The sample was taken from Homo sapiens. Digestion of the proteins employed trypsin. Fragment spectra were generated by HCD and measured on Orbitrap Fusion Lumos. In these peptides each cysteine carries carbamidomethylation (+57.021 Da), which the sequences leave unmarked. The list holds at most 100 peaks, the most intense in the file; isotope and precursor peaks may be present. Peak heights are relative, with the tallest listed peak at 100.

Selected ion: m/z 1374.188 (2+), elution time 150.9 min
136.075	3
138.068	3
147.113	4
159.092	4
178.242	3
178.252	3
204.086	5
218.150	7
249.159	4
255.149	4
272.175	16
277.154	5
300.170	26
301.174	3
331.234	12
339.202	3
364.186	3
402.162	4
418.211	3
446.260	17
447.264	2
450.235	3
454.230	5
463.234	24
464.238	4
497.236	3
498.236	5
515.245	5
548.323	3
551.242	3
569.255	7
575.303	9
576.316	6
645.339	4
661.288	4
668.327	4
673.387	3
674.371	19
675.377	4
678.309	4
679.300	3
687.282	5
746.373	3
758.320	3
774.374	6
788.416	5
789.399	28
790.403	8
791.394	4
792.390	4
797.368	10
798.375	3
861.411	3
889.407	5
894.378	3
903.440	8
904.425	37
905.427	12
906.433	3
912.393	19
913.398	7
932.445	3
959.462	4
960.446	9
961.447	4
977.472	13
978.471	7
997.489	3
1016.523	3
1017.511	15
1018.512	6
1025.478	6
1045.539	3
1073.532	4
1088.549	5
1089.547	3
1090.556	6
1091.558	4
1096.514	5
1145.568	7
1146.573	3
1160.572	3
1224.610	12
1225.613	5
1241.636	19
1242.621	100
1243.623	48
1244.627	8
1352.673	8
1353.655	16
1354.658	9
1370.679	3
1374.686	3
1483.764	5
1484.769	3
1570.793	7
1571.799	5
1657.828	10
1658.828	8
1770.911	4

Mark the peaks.
147.113 (y(1)+), 218.150 (y(2)+), 331.234 (y(3)+), 446.260 (y(4)+), 575.303 (y(5)+), 674.371 (y(6)+), 789.399 (y(7)+), 904.425 (y(8)+), 1017.511 (y(9)+), 1088.549 (y(10)+), 1145.568 (y(11)+), 1242.621 (y(12)+), 1370.679 (y(13)+), 1483.764 (y(14)+), 1570.793 (y(15)+), 1657.828 (y(16)+), 1770.911 (y(17)+), 1224.610 (y(23)++), 300.170 (b(2)+), 463.234 (b(3)+), 576.316 (b(4)+), 792.390 (b(6)+), 977.472 (b(8)+), 1090.556 (b(9)+), 1352.673 (y(13)-H2O+), 1353.655 (y(13)-NH3+), 645.339 (b(5)-H2O+), 774.374 (b(6)-H2O+), 889.407 (b(7)-NH3+), 959.462 (b(8)-H2O+), 960.446 (b(8)-NH3+), 1073.532 (b(9)-NH3+), 1160.572 (b(10)-NH3+), 272.175 (a(2)+), 548.323 (a(4)+), 249.159 (internal-LY-CO), 277.154 (internal-LY), 339.202 (internal-LQP), 364.186 (internal-YLS), 402.162 (internal-SENA), 454.230 (internal-PGALD), 569.255 (internal-PGALDD), 136.075 (imm Y), 159.092 (imm W), 301.174 (b(2)+ M+1), 447.264 (y(4)+ M+1), 464.238 (b(3)+ M+1), 675.377 (y(6)+ M+1), 790.403 (y(7)+ M+1), 905.427 (y(8)+ M+1), 906.433 (y(8)+ M+2), 961.447 (b(8)-NH3+ M+1), 978.471 (b(8)+ M+1), 1018.512 (y(9)+ M+1), 1089.547 (y(10)+ M+1), 1091.558 (b(9)+ M+1), 1146.573 (y(11)+ M+1), 1243.623 (y(12)+ M+1), 1244.627 (y(12)+ M+2), 1354.658 (y(13)-NH3+ M+1), 1484.769 (y(14)+ M+1), 1571.799 (y(15)+ M+1), 1658.828 (y(16)+ M+1)

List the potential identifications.
WLYLSENALSSLQPGALDDVEN(+0.98)LAK (98%)